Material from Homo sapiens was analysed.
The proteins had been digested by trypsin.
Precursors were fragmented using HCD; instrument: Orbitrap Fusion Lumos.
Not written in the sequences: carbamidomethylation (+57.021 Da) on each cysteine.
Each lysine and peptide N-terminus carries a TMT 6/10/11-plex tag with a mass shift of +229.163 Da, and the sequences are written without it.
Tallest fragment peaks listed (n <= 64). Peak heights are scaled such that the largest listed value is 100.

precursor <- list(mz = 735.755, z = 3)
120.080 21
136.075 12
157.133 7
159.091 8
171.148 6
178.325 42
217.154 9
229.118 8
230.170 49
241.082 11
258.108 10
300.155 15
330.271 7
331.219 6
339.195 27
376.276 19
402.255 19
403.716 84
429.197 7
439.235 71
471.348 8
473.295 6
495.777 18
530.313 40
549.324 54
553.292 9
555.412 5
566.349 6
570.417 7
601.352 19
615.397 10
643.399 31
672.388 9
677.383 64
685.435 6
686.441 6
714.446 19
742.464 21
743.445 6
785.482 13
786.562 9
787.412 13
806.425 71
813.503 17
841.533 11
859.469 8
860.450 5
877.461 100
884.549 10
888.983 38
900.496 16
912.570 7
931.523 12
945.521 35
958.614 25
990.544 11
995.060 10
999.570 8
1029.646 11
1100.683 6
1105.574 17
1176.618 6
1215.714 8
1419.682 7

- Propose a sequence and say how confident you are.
  TAFQEALDAAGDKLVVV (high)

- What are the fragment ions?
  217.154 y2, 786.562 y5, 958.614 y7, 1029.646 y8, 1100.683 y9, 1215.714 y10, 331.219 b1, 402.255 b2, 549.324 b3, 677.383 b4, 806.425 b5, 877.461 b6, 990.544 b7, 1105.574 b8, 1176.618 b9, 1419.682 b12, 888.983 b13++, 945.521 b14++, 995.060 b15++, 229.118 internal-LD, 258.108 internal-QE, 300.155 internal-ALD, 429.197 internal-EALD, 471.348 internal-KL, 473.295 internal-DK, 530.313 internal-GDK, 570.417 internal-KLV, 601.352 internal-AGDK, 643.399 internal-GDKL, 120.080 imm. F, 230.170 whole tag